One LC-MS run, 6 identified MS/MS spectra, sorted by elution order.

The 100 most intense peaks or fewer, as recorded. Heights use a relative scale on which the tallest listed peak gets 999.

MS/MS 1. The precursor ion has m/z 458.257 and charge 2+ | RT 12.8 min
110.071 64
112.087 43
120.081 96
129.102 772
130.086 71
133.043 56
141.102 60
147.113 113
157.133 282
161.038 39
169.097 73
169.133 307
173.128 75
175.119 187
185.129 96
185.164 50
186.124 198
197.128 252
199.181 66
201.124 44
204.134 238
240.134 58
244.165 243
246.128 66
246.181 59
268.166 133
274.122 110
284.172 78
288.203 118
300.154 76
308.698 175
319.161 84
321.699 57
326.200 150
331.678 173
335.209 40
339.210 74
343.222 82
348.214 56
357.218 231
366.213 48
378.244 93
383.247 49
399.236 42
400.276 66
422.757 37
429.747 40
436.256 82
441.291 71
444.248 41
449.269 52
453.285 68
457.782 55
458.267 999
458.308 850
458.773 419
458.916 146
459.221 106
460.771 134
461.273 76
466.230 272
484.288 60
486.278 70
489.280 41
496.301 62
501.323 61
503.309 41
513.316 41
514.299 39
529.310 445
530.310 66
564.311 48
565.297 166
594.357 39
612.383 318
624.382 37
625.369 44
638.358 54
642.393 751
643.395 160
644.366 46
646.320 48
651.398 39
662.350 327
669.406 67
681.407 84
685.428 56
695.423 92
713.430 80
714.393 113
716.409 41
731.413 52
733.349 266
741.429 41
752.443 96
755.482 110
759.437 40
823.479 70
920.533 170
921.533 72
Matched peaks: 112.087 immonium R-NH3, 129.102 y1-H2O, 130.086 y1-NH3, 133.043 a2, 147.113 y1, 161.038 b2, 244.165 y2, 246.128 a3, 274.122 b3, 321.699 y5²⁺, 378.244 y6²⁺, 399.236 internal-LER, 429.747 y7²⁺, 529.310 y4, 530.310 y4 M+1, 624.382 y5-H2O, 625.369 y5-NH3, 642.393 y5, 643.395 y5 M+1, 755.482 y6
Call: GCILERPK (0.99)
PTMs: none
Likely co-fragmented peptide: VIRDKTPVFDGK (3+, m/z 458.93): 204.134 y2, 319.161 y3, 466.230 y4, 484.288 b4, 565.297 y5, 612.383 b5, 662.350 y6, 713.430 b6

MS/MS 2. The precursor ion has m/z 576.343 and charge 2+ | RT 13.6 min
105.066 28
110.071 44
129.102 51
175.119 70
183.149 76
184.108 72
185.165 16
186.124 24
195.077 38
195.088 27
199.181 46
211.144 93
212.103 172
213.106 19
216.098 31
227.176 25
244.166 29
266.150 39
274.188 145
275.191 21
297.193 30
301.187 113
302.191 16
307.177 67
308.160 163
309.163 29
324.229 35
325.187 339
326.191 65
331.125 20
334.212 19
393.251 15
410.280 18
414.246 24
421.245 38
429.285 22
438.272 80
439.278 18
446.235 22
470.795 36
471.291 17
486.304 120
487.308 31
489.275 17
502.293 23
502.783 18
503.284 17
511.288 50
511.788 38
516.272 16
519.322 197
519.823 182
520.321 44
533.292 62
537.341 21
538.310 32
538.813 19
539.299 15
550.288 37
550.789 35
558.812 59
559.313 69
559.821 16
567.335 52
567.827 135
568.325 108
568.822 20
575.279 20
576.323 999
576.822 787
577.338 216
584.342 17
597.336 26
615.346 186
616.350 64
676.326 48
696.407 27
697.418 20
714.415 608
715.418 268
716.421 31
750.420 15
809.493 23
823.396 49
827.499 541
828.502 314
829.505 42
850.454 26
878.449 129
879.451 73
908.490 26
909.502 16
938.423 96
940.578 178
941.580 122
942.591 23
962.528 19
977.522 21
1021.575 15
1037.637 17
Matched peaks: 129.102 y1-H2O, 183.149 internal-PL-CO, 184.108 a2, 186.124 internal-GK, 195.077 b2-NH3, 199.181 internal-LI-CO, 211.144 internal-PL, 212.103 b2, 213.106 b2 M+1, 227.176 internal-LI, 244.166 y2, 297.193 a3, 301.187 y3, 302.191 y3 M+1, 307.177 b3-H2O, 308.160 b3-NH3, 309.163 b3-NH3 M+1, 324.229 internal-PLI, 325.187 b3, 326.191 b3 M+1, 421.245 b4-NH3, 429.285 y4, 438.272 b4, 439.278 b4 M+1, 470.795 y9²⁺, 486.304 y5, 487.308 y5 M+1, 519.322 y10²⁺, 519.823 y10²⁺ M+1, 520.321 y10²⁺ M+2, 537.341 b5, 567.335 prec-H2O²⁺, 567.827 prec-NH3²⁺, 568.325 prec-NH3²⁺ M+1, 568.822 prec-NH3²⁺ M+2, 597.336 y6-H2O, 615.346 y6, 616.350 y6 M+1, 696.407 y7-H2O, 714.415 y7, 715.418 y7 M+1, 716.421 y7 M+2, 809.493 y8-H2O, 827.499 y8, 828.502 y8 M+1, 829.505 y8 M+2, 940.578 y9, 941.580 y9 M+1, 942.591 y9 M+2, 1037.637 y10
Call: NPLIVEGKGPK (0.99)
PTMs: none | Protein: Pyruvate flavodoxin/ferredoxin oxidoreductase domain protein (Amuc_0799, B2UQ98)
Likely co-fragmented peptide: SQDFTEAEAR (2+, m/z 577.26): 175.119 y1, 216.098 b2, 331.125 b3, 446.235 y4, 575.279 y5, 676.326 y6, 823.396 y7, 938.423 y8

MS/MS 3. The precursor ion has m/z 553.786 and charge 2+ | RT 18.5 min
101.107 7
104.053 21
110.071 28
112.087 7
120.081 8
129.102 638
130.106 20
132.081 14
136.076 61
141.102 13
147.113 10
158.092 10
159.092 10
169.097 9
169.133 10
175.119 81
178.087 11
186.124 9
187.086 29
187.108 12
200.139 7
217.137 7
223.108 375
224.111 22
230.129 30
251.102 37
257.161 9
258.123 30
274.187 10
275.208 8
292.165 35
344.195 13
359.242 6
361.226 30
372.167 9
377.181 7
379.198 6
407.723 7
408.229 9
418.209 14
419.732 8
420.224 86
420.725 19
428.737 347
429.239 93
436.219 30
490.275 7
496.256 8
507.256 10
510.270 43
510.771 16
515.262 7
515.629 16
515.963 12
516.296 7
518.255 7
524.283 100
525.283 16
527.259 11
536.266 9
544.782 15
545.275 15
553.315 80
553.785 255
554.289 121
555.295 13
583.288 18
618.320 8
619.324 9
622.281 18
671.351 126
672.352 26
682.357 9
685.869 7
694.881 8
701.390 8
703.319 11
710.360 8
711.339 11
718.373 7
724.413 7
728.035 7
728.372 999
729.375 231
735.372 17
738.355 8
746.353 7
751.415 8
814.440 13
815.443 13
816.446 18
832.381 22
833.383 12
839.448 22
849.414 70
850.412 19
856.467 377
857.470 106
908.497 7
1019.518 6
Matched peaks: 101.107 immonium K, 112.087 immonium R-NH3, 120.081 immonium F, 136.076 immonium Y, 158.092 y1-NH3, 169.097 internal-SV-H2O, 175.119 y1, 186.124 internal-KG, 187.108 internal-SV, 223.108 a2, 224.111 a2 M+1, 251.102 b2, 257.161 y2-NH3, 274.187 y2, 292.165 internal-YK, 344.195 y3-NH3, 379.198 b3, 418.209 b4-H2O, 419.732 y7-H2O²⁺, 420.224 y7-NH3²⁺, 420.725 y7-NH3²⁺ M+1, 428.737 y7²⁺, 429.239 y7²⁺ M+1, 436.219 b4, 496.256 internal-YKGF, 507.256 y4-NH3, 510.270 y8²⁺, 510.771 y8²⁺ M+1, 524.283 y4, 525.283 y4 M+1, 544.782 prec-H2O²⁺, 545.275 prec-NH3²⁺, 553.785 prec²⁺, 554.289 prec²⁺ M+1, 555.295 a5, 583.288 b5, 671.351 y5, 672.352 y5 M+1, 710.360 y6-H2O, 728.372 y6, 729.375 y6 M+1, 746.353 b6, 839.448 y7-NH3, 856.467 y7, 857.470 y7 M+1
Call: SYKGFYSVR (0.99)
PTMs: none | Protein: Methionine--tRNA ligase (Amuc_2103, B2UPN4)

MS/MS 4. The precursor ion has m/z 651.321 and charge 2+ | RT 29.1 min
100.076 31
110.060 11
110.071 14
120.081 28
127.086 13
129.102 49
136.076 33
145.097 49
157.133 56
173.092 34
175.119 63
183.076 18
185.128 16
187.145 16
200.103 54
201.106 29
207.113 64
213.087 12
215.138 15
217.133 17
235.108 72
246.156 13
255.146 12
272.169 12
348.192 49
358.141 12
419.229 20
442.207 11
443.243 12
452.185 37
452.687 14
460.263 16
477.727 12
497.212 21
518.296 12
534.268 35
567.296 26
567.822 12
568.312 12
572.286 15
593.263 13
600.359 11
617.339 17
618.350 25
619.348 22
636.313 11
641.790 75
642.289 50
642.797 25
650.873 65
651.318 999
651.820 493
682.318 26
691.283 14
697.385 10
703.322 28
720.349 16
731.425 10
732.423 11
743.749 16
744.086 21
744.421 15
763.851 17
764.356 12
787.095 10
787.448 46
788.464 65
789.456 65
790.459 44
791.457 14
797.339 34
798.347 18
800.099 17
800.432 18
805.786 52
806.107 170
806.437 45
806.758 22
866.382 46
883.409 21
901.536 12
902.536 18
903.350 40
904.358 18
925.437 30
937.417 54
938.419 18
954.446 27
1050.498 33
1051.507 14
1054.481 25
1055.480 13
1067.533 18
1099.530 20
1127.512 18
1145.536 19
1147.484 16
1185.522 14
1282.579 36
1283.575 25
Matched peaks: 120.081 immonium F, 136.076 immonium Y, 175.119 y1, 207.113 a2, 235.108 b2, 348.192 b3, 419.229 b4, 442.207 y6²⁺, 460.263 y3, 477.727 y7²⁺, 534.268 y8²⁺, 651.318 prec²⁺, 651.820 prec²⁺ M+1, 703.322 y5-NH3, 720.349 y5, 866.382 y6-NH3, 883.409 y6, 937.417 y7-NH3, 938.419 y7-NH3 M+1, 954.446 y7, 1050.498 y8-NH3, 1051.507 y8-NH3 M+1, 1067.533 y8, 1099.530 a9, 1127.512 b9
Call: SFLAYMERER (0.99)
PTMs: none | Protein: Enterotoxin (Amuc_0216, B2UMB0)
Likely co-fragmented peptide: ATPDFHYQDPFPMEKDDTQYR (4+, m/z 651.04): 173.092 b2, 682.318 y5, 797.339 y6, 925.437 y7, 1054.481 y8, 1185.522 y9, 1282.579 y10

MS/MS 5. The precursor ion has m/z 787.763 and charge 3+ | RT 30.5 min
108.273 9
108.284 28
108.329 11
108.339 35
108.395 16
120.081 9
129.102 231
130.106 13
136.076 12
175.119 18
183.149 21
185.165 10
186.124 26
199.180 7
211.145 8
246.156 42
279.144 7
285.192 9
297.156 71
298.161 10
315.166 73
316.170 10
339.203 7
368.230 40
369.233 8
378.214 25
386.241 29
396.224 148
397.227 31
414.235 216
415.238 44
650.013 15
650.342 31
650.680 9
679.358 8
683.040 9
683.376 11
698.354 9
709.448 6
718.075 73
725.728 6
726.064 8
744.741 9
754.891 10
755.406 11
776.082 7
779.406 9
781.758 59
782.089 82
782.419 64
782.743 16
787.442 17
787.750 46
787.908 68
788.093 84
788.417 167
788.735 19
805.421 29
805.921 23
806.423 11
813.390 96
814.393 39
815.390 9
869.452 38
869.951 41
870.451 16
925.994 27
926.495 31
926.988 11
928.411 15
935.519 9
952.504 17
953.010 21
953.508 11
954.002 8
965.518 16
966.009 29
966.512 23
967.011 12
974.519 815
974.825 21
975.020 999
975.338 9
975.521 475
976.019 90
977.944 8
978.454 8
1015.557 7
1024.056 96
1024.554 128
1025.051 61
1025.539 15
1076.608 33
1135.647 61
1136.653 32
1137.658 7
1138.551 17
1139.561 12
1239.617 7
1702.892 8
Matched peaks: 120.081 immonium F, 136.076 immonium Y, 175.119 y1, 183.149 internal-PL-CO, 186.124 internal-GK, 211.145 internal-PL, 246.156 y2, 285.192 internal-GKV, 297.156 y5²⁺, 315.166 b3, 316.170 b3 M+1, 339.203 internal-PLQ, 386.241 a4, 396.224 b4-H2O, 397.227 b4-H2O M+1, 414.235 b4, 415.238 b4 M+1, 683.040 y18³⁺, 683.376 y18³⁺ M+1, 698.354 y12²⁺, 744.741 y20³⁺, 754.891 y13²⁺, 781.758 prec-H2O³⁺, 782.089 prec-H2O³⁺ M+1, 782.419 prec-H2O³⁺ M+2, 805.421 y14²⁺, 805.921 y14²⁺ M+1, 806.423 y14²⁺ M+2, 813.390 y7, 814.393 y7 M+1, 815.390 y7 M+2, 869.452 y15²⁺, 869.951 y15²⁺ M+1, 870.451 y15²⁺ M+2, 925.994 y16²⁺, 926.495 y16²⁺ M+1, 928.411 y8, 965.518 y17-H2O²⁺, 966.009 y17-NH3²⁺, 966.512 y17-NH3²⁺ M+1, 967.011 y17-NH3²⁺ M+2, 974.519 y17²⁺, 975.020 y17²⁺ M+1, 975.521 y17²⁺ M+2, 976.019 y17²⁺ M+3, 1024.056 y18²⁺, 1024.554 y18²⁺ M+1, 1025.051 y18²⁺ M+2, 1138.551 y10, 1139.561 y10 M+1
Call: EGKVPLQTLRTPIDYGFAEAR (0.90)
PTMs: none | Protein: Small ribosomal subunit protein uS3 (rpsC, B2UMT3)

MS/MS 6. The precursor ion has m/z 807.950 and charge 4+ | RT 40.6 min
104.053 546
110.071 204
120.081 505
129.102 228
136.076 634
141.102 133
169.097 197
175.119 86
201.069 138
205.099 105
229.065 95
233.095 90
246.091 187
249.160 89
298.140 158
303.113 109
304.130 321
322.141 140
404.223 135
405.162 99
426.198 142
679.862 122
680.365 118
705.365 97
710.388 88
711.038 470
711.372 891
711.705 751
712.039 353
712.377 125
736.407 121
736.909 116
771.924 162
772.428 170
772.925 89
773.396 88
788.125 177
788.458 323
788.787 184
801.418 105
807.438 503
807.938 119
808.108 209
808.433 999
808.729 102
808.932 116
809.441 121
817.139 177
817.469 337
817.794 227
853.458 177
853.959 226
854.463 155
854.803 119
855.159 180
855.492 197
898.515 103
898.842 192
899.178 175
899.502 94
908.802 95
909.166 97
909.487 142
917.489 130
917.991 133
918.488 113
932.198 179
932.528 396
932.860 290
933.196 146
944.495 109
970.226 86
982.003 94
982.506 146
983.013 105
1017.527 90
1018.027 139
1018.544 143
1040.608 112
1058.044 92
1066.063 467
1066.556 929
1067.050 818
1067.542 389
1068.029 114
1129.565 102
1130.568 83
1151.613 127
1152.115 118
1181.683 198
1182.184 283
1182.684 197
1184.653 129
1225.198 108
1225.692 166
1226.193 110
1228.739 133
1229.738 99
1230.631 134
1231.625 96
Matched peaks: 104.053 immonium M, 110.071 immonium H, 120.081 immonium F, 129.102 y1-H2O, 136.076 immonium Y, 304.130 b3-H2O, 322.141 b3, 788.125 y22³⁺, 788.458 y22³⁺ M+1, 788.787 y22³⁺ M+2, 817.139 y23³⁺, 817.469 y23³⁺ M+1, 898.515 y25³⁺, 898.842 y25³⁺ M+1, 899.178 y25³⁺ M+2, 932.198 y26³⁺, 932.528 y26³⁺ M+1, 932.860 y26³⁺ M+2, 933.196 y26³⁺ M+3, 1181.683 y22²⁺, 1182.184 y22²⁺ M+1, 1182.684 y22²⁺ M+2, 1225.198 y23²⁺, 1225.692 y23²⁺ M+1, 1226.193 y23²⁺ M+2, 1228.739 y11, 1229.738 y11 M+1
Call: ASYLTMLSPSVSGKVDKVHPLFNVGEIVLK (0.90)
PTMs: none | Protein: Efflux transporter, RND family, MFP subunit (Amuc_1939, B2UNN6)
Likely co-fragmented peptide: MNGFNVLHPMGWDSFGLPAEQYAIKTGQHPSVTTFR (5+, m/z 807.60): 175.119 y1, 246.091 b2, 303.113 b3, 710.388 y6, 807.438 y7, 944.495 y8, 1230.631 y11

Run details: The sample comes from Akkermansia muciniphila ATCC BAA-835. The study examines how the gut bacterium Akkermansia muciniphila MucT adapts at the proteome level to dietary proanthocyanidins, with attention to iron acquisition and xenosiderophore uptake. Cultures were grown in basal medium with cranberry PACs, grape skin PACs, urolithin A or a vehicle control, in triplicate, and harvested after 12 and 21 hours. Experimental condition: strain: MucT (ATCC BAA-835); material: cells; medium: basal medium; treatment: vehicle control; time: 12 h. Proteins were cut into peptides with trypsin. Instrument used: Orbitrap Exploris 480. Fragmentation used: HCD.